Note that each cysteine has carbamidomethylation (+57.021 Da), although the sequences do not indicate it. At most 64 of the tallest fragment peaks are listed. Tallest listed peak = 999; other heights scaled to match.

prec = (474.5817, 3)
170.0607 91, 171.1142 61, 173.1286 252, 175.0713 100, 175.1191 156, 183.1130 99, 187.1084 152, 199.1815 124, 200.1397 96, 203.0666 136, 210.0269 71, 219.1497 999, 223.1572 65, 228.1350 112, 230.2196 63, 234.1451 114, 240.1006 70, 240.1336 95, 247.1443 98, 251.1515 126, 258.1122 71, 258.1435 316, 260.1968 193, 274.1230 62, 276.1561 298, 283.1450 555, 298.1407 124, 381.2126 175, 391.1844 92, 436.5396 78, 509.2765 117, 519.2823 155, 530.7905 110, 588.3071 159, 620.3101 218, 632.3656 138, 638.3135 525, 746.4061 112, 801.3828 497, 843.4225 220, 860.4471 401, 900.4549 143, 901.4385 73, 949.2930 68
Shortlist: {"FVDSINNIKDEK": 0.99}
Modifications: none; Error: +2.4 ppm; Matched intensity: 51%; Backbone bonds with an ion: 9 of 11; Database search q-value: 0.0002
Ion assignments:
175.07	internal DS-CO
200.14	internal IN-CO
203.07	internal DS
219.15	a2
228.14	internal IN
247.14	b2
258.14	y2-H2O
276.16	y2
391.18	y3
519.28	y4
530.79	y9^2
588.31	y10^2
632.37	y5
638.31	b11^2
746.41	y6
843.42	y7-NH3
860.45	y7

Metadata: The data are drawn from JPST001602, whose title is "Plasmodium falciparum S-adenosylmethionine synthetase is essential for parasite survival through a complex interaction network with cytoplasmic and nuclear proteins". The sample: organism: Plasmodium falciparum; strain: NF54; extract: streptavidin pull-down of biotinylated proteins; method: nanoLC-MS/MS Orbitrap Exploris 480 DDA positive mode. Digestion enzyme: trypsin. Fragmented by HCD.